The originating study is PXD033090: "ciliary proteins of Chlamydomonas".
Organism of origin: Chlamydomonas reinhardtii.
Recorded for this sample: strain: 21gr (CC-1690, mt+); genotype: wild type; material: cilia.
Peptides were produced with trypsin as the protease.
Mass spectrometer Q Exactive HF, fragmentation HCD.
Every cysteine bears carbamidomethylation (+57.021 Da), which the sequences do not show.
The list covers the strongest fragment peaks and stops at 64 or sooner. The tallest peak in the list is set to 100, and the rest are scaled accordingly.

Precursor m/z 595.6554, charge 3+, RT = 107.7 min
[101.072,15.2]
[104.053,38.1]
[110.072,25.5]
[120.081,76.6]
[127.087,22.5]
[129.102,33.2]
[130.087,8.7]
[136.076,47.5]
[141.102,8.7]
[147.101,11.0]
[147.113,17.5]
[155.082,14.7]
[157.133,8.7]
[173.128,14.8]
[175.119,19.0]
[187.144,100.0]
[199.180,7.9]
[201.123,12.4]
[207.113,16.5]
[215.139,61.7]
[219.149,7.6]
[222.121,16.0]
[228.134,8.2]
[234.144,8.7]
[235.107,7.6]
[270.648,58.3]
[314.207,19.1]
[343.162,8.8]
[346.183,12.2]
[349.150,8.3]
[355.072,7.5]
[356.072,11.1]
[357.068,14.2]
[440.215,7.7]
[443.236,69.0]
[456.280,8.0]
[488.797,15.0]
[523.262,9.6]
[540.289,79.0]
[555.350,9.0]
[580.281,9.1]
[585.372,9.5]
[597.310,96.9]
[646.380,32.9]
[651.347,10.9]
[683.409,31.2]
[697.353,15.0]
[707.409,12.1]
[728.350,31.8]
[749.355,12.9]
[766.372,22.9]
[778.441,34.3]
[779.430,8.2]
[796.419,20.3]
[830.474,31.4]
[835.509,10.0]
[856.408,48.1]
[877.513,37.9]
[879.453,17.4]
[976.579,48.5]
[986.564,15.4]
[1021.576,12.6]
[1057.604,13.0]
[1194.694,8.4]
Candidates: {"KLVDVQFVGAMGPPGGGR": 0.99}
Elemental formula: C79H129N23O22S | Calculated mass: 1783.9403 Da | Share of listed intensity explained: 48% | Bonds covered: 12 of 17 | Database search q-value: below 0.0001 | Order not fixed by the main ion series: K1-D4
Interpreted peaks:
175.12  y1
346.18  y4
443.24  y5
222.12  y5++
540.29  y6
270.65  y6++
597.31  y7
728.35  y8
856.41  y10
456.28  b4
555.35  b5
683.41  b6
830.47  b7
986.56  b9
1057.60  b10
523.26  y6-NH3
580.28  y7-NH3
127.09  internal GP-CO
155.08  internal GP
228.13  internal VQ
343.16  internal DVQ
101.07  imm Q
104.05  imm M
120.08  imm F